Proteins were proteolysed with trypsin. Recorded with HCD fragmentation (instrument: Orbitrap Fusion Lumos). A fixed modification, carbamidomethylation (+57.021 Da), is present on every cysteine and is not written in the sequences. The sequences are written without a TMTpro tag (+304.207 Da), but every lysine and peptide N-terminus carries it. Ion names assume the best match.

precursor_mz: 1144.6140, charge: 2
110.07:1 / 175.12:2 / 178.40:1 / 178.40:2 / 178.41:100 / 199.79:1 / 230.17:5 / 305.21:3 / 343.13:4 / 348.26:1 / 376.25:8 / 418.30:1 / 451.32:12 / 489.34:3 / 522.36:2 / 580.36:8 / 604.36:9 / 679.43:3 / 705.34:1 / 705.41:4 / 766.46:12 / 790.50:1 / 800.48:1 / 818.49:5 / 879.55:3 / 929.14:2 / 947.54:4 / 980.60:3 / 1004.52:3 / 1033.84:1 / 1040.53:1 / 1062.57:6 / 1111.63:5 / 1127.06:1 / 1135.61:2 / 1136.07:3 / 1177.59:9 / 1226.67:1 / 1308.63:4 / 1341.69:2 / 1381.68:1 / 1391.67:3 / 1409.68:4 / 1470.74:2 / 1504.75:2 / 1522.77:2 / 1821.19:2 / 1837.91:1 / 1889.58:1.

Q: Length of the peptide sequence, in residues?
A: Length: 15 residues.

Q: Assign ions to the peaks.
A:
y1 +K: 451.32
y2 +E: 580.36
y3 +V: 679.43
y4 +S: 766.46
y5 +I: 879.55
y6 +T: 980.60
y7 +M: 1111.63
y8 +D: 1226.67
y9 +D: 1341.69
y10 +E: 1470.74
b1 +A: 376.25
b2 +L: 489.34
b3 +D: 604.36
b4 +T: 705.41
b5 +L: 818.49
b6 +E: 947.54
b7 +D: 1062.57
b8 +D: 1177.59
b9 +M: 1308.63
b10 +T: 1409.68
b11 +I: 1522.77
b14 +SVE: 1837.91
b5-H2O: 800.48
b10-H2O: 1391.67
b11-H2O: 1504.75
a1: 348.26
a5: 790.50
a10: 1381.68
p-H2O++: 1135.61
whole tag: 305.21

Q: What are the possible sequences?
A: ALDTLEDDMTISVEK
Reliability: firm
Not ruled out: none found

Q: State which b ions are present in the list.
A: b1, b2, b3, b4, b5, b6, b7, b8, b9, b10, b11 and b14.

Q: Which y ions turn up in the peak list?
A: y1, y2, y3, y4, y5, y6, y7, y8, y9 and y10.

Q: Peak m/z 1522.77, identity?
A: m/z 1522.77, ion b11, the first 11 residues (ALDTLEDDMTI), charge 1+.

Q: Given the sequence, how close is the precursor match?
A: Referenced to the computed m/z of 1144.6130, the error is +0.9 ppm.